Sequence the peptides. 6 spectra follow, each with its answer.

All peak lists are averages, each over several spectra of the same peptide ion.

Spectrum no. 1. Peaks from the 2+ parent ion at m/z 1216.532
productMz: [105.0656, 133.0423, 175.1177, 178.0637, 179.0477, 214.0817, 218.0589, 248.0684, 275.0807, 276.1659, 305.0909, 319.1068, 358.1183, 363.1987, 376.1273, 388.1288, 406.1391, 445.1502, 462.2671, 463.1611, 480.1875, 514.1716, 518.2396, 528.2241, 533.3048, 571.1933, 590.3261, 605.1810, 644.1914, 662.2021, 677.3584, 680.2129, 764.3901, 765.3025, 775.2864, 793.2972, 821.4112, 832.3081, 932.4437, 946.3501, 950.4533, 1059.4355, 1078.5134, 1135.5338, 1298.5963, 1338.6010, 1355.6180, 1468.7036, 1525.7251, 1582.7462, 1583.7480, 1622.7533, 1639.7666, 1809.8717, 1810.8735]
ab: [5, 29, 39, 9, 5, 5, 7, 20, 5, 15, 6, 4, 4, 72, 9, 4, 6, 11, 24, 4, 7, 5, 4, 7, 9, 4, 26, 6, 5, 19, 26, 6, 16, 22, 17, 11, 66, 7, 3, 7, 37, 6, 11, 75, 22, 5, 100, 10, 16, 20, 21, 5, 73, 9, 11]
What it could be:
* SC[Carbamidomethyl]GTGC[Carbamidomethyl]GIGGGIGYGQEGSSGAVSTR	very high, 99%
Elemental formula: C95H154N32O39S2
Calculated monoisotopic mass: 2431.0492 Da
Peaks accounted for: 175.1177 [y1]; 276.1659 [y2]; 363.1987 [y3]; 462.2671 [y4]; 533.3048 [y5]; 590.3261 [y6]; 677.3584 [y7]; 764.3901 [y8]; 821.4112 [y9]; 950.4533 [y10]; 1078.5134 [y11]; 1135.5338 [y12]; 1298.5963 [y13]; 1355.6180 [y14]; 1468.7036 [y15]; 1525.7251 [y16]; 1582.7462 [y17]; 1639.7666 [y18]; 1809.8717 [y20]; 248.0684 [b2]; 305.0909 [b3]; 406.1391 [b4]; 463.1611 [b5]; 680.2129 [b7]; 793.2972 [b8]; 932.4437 [y10-H2O]; 1338.6010 [y14-NH3]; 1622.7533 [y18-NH3]; 388.1288 [b4-H2O]; 445.1502 [b5-H2O]; 605.1810 [b6-H2O]; 662.2021 [b7-H2O]; 775.2864 [b8-H2O]; 832.3081 [b9-H2O]; 946.3501 [b11-H2O]; 1059.4355 [b12-H2O]; 765.3025 [a8]; 218.0589 [internal C[Carbamidomethyl]G]; 275.0807 [internal GC[Carbamidomethyl]G]; 319.1068 [internal C[Carbamidomethyl]GT]; 376.1273 [internal C[Carbamidomethyl]GTG]; 133.0423 [C(cam) immonium]; 1583.7480 [y17 13C]; 1810.8735 [y20 13C]

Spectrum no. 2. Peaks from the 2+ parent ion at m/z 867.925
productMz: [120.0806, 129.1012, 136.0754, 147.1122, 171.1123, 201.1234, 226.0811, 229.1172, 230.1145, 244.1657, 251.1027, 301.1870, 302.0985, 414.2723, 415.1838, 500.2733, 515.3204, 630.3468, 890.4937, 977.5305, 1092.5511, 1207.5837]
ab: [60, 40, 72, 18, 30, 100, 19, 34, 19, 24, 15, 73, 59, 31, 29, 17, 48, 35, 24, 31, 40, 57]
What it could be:
* IGEDLDDSFLDTLGPK	very high, 99%
Elemental formula: C76H119N17O29
Calculated monoisotopic mass: 1733.8360 Da
Peaks accounted for: 147.1122 [y1]; 244.1657 [y2]; 301.1870 [y3]; 414.2723 [y4]; 515.3204 [y5]; 630.3468 [y6]; 890.4937 [y8]; 977.5305 [y9]; 1092.5511 [y10]; 1207.5837 [y11]; 171.1123 [b2]; 415.1838 [b4]; 129.1012 [y1-H2O]; 201.1234 [internal DL-CO]; 229.1172 [internal DL]; 302.0985 [internal GED]; 120.0806 [F immonium]

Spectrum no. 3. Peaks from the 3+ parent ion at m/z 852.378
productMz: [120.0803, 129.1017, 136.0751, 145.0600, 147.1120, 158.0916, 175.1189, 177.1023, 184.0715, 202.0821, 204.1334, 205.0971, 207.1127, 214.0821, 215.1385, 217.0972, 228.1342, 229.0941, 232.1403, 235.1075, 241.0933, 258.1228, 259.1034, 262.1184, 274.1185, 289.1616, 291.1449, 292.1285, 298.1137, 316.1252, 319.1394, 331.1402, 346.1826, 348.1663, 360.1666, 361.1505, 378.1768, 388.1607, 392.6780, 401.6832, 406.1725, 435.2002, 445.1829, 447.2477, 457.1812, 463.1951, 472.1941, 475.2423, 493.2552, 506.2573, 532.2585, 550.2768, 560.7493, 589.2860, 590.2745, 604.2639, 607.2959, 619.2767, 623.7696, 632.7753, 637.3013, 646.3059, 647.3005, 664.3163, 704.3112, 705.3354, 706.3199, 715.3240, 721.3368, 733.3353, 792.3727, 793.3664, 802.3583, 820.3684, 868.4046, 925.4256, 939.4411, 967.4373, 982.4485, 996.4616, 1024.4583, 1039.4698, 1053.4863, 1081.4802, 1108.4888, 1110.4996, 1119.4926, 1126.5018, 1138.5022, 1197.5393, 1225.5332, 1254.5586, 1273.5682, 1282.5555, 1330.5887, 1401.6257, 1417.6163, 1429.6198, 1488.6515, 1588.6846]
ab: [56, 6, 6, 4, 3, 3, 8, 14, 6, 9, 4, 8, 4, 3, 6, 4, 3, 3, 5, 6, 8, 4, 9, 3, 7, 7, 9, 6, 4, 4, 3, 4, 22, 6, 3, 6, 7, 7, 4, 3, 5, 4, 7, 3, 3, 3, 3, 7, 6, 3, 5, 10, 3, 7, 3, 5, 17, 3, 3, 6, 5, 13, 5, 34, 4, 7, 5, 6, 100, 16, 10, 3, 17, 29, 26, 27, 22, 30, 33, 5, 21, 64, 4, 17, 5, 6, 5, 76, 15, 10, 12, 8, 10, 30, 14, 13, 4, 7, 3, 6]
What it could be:
* RGGGFGGGSSFGGGSGFSGGGFGGGGFGGGR	very high, 99%
Elemental formula: C109H151N37O36
Calculated monoisotopic mass: 2554.1122 Da
Peaks accounted for: 175.1189 [y1]; 232.1403 [y2]; 289.1616 [y3]; 346.1826 [y4]; 493.2552 [y5]; 550.2768 [y6]; 607.2959 [y7]; 664.3163 [y8]; 721.3368 [y9]; 868.4046 [y10]; 925.4256 [y11]; 982.4485 [y12]; 1039.4698 [y13]; 1126.5018 [y14]; 1273.5682 [y15]; 1330.5887 [y16]; 1417.6163 [y17]; 1588.6846 [y20]; 475.2423 [b5]; 532.2585 [b6]; 589.2860 [b7]; 646.3059 [b8]; 733.3353 [b9]; 820.3684 [b10]; 967.4373 [b11]; 1024.4583 [b12]; 1081.4802 [b13]; 1138.5022 [b14]; 1225.5332 [b15]; 1282.5555 [b16]; 1429.6198 [b17]; 158.0916 [y1-NH3]; 704.3112 [y9-NH3]; 1108.4888 [y14-H2O]; 258.1228 [b6-NH3++]; 802.3583 [b10-H2O]; 401.6832 [b10-H2O++]; 560.7493 [b14-H2O++]; 604.2639 [b15-H2O++]; 632.7753 [b16-H2O++]; 447.2477 [a5]; 705.3354 [a9]; 792.3727 [a10]; 939.4411 [a11]; 996.4616 [a12]; 1053.4863 [a13]; 1110.4996 [a14]; 1197.5393 [a15]; 1254.5586 [a16]; 1401.6257 [a17]; 145.0600 [internal GS]; 177.1023 [internal GF-CO]; 184.0715 [internal GGS-H2O]; 202.0821 [internal GGS]; 205.0971 [internal GF]; 207.1127 [internal SF-CO]; 217.0972 [internal SF-H2O]; 229.0941 [internal GGGG]; 235.1075 [internal SF]; 259.1034 [internal GGGS]; 262.1184 [internal GGF]; 274.1185 [internal SFG-H2O]; 292.1285 [internal SFG]; 319.1394 [internal GGGF]; 120.0803 [F immonium]; 647.3005 [b8 13C]; 793.3664 [a10 13C]

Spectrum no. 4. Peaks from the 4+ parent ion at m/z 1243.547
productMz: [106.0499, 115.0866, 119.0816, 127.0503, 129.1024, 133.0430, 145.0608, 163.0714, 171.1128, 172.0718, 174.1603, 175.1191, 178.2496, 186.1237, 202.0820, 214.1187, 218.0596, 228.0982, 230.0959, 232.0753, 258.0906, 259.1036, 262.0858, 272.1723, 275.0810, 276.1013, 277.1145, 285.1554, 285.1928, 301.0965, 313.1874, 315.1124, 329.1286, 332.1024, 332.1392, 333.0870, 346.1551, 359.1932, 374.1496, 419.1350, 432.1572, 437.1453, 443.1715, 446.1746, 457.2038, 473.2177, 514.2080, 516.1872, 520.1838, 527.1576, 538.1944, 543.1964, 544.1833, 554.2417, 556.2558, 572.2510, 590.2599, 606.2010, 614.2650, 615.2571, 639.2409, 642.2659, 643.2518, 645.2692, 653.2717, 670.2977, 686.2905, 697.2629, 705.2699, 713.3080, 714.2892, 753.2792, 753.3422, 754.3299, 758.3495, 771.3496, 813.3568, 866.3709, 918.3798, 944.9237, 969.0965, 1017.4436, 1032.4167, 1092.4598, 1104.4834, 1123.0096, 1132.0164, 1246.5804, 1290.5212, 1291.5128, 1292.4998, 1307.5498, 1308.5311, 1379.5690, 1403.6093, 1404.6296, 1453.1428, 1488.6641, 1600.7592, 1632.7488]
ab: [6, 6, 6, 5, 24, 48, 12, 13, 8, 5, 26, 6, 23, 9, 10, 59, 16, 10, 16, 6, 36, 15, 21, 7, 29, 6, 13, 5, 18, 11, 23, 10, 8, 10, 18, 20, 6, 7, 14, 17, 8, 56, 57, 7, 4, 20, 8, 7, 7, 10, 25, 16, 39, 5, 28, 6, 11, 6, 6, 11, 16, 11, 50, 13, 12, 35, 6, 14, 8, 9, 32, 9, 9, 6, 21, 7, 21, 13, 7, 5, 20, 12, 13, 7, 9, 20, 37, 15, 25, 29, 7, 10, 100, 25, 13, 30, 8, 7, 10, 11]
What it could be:
* GGVVC[Carbamidomethyl]GDLC[Carbamidomethyl]VSGSRPVTGSVC[Carbamidomethyl]SAPC[Carbamidomethyl]NGNVAVSTGLC[Carbamidomethyl]APC[Carbamidomethyl]GQLNTTC[Carbamidomethyl]GGGS	high, 90%
Elemental formula: C195H324N64O74S7
Calculated monoisotopic mass: 4970.1602 Da
Peaks accounted for: 106.0499 [y1]; 163.0714 [y2]; 277.1145 [y4]; 437.1453 [y5]; 538.1944 [y6]; 639.2409 [y7]; 753.2792 [y8]; 866.3709 [y9]; 1308.5311 [y13]; 1379.5690 [y14]; 214.1187 [b3]; 313.1874 [b4]; 473.2177 [b5]; 645.2692 [b7]; 758.3495 [b8]; 918.3798 [b9]; 1017.4436 [b10]; 1104.4834 [b11]; 1404.6296 [b14]; 1600.7592 [b16]; 1132.0164 [b23++]; 145.0608 [y2-H2O]; 202.0820 [y3-H2O]; 259.1036 [y4-H2O]; 419.1350 [y5-H2O]; 520.1838 [y6-H2O]; 1290.5212 [y13-H2O]; 1291.5128 [y13-NH3]; 1123.0096 [b23-H2O++]; 186.1237 [a3]; 285.1928 [a4]; 172.0718 [internal GGG]; 275.0810 [internal C[Carbamidomethyl]GG]; 285.1554 [internal NVA]; 315.1124 [internal PC[Carbamidomethyl]G]; 329.1286 [internal APC[Carbamidomethyl]]; 332.1024 [internal C[Carbamidomethyl]NG]; 333.0870 [internal C[Carbamidomethyl]GD]; 359.1932 [internal AVST]; 432.1572 [internal VC[Carbamidomethyl]GD]; 443.1715 [internal APC[Carbamidomethyl]N]; 446.1746 [internal C[Carbamidomethyl]GDL]; 543.1964 [internal PC[Carbamidomethyl]NGN]; 556.2558 [internal PC[Carbamidomethyl]GQL]; 642.2659 [internal PC[Carbamidomethyl]NGNV]; 670.2977 [internal PC[Carbamidomethyl]GQLN]; 133.0430 [C(cam) immonium]; 1292.4998 [y13-NH3 13C]

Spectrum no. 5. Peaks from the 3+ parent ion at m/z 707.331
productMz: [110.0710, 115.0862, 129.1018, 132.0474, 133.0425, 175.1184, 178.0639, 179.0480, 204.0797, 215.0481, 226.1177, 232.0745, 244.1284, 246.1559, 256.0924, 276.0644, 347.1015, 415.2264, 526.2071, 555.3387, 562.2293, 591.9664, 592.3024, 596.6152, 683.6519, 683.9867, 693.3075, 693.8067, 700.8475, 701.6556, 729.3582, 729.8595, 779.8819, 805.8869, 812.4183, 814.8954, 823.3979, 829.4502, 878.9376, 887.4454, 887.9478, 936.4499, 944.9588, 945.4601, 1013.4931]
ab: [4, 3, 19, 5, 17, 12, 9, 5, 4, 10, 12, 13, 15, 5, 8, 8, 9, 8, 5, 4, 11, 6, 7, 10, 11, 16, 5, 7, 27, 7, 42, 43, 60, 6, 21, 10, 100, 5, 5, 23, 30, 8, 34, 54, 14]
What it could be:
* AC[Carbamidomethyl]DKSTGPC[Carbamidomethyl]ISNPC[Carbamidomethyl]GLRAR	very high, 99%
Elemental formula: C83H142N30O29S3
Calculated monoisotopic mass: 2118.9721 Da
Peaks accounted for: 175.1184 [y1]; 246.1559 [y2]; 829.4502 [y7]; 415.2264 [y7++]; 700.8475 [y12++]; 729.3582 [y13++]; 779.8819 [y14++]; 823.3979 [y15++]; 887.4454 [y16++]; 591.9664 [y16+++]; 944.9588 [y17++]; 683.6519 [y18+++]; 232.0745 [b2]; 347.1015 [b3]; 562.2293 [b5]; 555.3387 [y5-NH3]; 812.4183 [y7-NH3]; 1013.4931 [y9-NH3]; 878.9376 [y16-NH3++]; 936.4499 [y17-NH3++]; 204.0797 [a2]; 701.6556 [parent-NH3+++]; 244.1284 [internal DK]; 276.0644 [internal C[Carbamidomethyl]D]; 133.0425 [C(cam) immonium]; 592.3024 [y16+++ 13C]; 683.9867 [y18+++ 13C]; 729.8595 [y13++ 13C]; 887.9478 [y16++ 13C]; 945.4601 [y17++ 13C]

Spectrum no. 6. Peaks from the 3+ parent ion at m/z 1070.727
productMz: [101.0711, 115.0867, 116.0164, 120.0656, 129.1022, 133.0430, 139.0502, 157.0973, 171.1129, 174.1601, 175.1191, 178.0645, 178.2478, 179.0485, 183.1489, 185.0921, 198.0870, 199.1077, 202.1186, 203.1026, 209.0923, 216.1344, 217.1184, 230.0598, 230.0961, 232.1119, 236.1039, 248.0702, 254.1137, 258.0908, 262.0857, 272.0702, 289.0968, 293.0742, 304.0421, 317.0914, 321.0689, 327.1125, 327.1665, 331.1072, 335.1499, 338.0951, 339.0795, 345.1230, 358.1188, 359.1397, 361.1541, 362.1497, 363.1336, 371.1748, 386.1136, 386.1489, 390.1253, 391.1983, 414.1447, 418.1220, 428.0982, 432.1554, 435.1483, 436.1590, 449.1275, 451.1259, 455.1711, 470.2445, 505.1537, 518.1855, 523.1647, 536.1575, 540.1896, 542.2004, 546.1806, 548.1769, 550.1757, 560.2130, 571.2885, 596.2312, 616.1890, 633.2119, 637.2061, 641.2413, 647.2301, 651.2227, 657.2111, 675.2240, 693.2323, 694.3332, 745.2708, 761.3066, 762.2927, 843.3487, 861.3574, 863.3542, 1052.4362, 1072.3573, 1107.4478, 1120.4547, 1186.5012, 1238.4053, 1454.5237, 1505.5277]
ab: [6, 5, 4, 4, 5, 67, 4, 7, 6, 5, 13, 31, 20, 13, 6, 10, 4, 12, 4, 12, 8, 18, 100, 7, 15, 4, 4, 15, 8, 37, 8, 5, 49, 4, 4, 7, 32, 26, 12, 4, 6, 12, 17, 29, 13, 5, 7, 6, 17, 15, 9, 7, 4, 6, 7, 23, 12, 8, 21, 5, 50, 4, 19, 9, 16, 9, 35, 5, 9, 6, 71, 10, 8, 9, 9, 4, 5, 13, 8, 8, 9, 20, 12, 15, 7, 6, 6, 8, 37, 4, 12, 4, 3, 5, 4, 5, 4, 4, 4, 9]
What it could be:
* TTC[Carbamidomethyl]C[Carbamidomethyl]QPIC[Carbamidomethyl]VTSC[Carbamidomethyl]C[Carbamidomethyl]QPSC[Carbamidomethyl]C[Carbamidomethyl]STPC[Carbamidomethyl]C[Carbamidomethyl]QPT	high, 90%
Elemental formula: C120H196N38O47S9
Calculated monoisotopic mass: 3209.1601 Da
Peaks accounted for: 120.0656 [y1]; 217.1184 [y2]; 762.2927 [y6]; 1454.5237 [y12]; 203.1026 [b2]; 363.1336 [b3]; 523.1647 [b4]; 651.2227 [b5]; 861.3574 [b7]; 1120.4547 [b9]; 199.1077 [y2-H2O]; 327.1665 [y3-H2O]; 647.2301 [y5-H2O]; 745.2708 [y6-NH3]; 185.0921 [b2-H2O]; 345.1230 [b3-H2O]; 505.1537 [b4-H2O]; 633.2119 [b5-H2O]; 843.3487 [b7-H2O]; 359.1397 [internal TPC[Carbamidomethyl]]; 361.1541 [internal C[Carbamidomethyl]VT]; 371.1748 [internal PIC[Carbamidomethyl]]; 386.1489 [internal C[Carbamidomethyl]QP]; 418.1220 [internal PC[Carbamidomethyl]C[Carbamidomethyl]]; 449.1275 [internal C[Carbamidomethyl]C[Carbamidomethyl]Q]; 470.2445 [internal PIC[Carbamidomethyl]V]; 536.1575 [internal SC[Carbamidomethyl]C[Carbamidomethyl]Q]; 546.1806 [internal C[Carbamidomethyl]C[Carbamidomethyl]QP]; 550.1757 [internal TC[Carbamidomethyl]C[Carbamidomethyl]Q]; 571.2885 [internal PIC[Carbamidomethyl]VT]; 693.2323 [internal PSC[Carbamidomethyl]C[Carbamidomethyl]ST]; 101.0711 [Q immonium]; 133.0430 [C(cam) immonium]

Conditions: The sample analysed here came from Homo sapiens. MS/MS fragmentation: HCD.